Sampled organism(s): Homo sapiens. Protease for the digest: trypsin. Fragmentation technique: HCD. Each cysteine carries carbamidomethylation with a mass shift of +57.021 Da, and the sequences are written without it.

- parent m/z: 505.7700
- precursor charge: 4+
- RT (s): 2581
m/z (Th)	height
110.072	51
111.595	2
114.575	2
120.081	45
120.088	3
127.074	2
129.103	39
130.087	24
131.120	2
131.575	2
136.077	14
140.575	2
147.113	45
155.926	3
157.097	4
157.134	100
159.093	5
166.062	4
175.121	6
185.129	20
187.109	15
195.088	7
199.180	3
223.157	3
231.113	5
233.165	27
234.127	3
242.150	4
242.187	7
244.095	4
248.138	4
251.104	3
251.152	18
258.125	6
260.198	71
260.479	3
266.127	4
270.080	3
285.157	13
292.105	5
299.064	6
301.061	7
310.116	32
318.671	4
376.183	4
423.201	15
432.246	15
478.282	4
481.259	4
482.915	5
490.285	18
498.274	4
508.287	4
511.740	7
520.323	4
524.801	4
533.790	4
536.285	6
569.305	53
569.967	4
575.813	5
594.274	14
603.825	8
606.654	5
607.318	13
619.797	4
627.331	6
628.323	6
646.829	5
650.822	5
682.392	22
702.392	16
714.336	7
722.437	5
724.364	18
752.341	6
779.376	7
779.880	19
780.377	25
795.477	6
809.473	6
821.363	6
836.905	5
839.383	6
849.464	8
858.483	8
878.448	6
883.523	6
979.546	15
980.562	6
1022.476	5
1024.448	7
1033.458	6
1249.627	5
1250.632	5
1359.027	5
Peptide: AIQFLHQ(deam)DSPSLIHGDIK
Probability: 0.95
Also possible: AIQ(deam)FLHQDSPSLIHGDIK, 0.05
The peaks do not settle the modification site.
Modifications: deamidation on Q7
Intensity explained: 58%
Measured neutral mass: 2019.051 Da
Order not shown by the fragments: A1-I2, F4-L5, H6-S9, P10-S11, G15-D16
Labelled peaks, assuming the first: imm. H (110.07), imm. F (120.08), y1-H2O (129.10), y1-NH3 (130.09), y1 (147.11), a2 (157.13), b2 (185.13), int(HG) (195.09), int(LH-CO) (223.16), int(IQ) (242.15), y2-H2O (242.19), int(LH) (251.15), y2 (260.20), y5++ (285.16), int(HGD) (310.12), int(IHGD) (423.20), y4 (432.25), y9++ (490.29), y5 (569.31), y15+++ (569.97), y12-H2O++ (646.83), y6 (682.39), y13++ (724.36), y7 (795.48)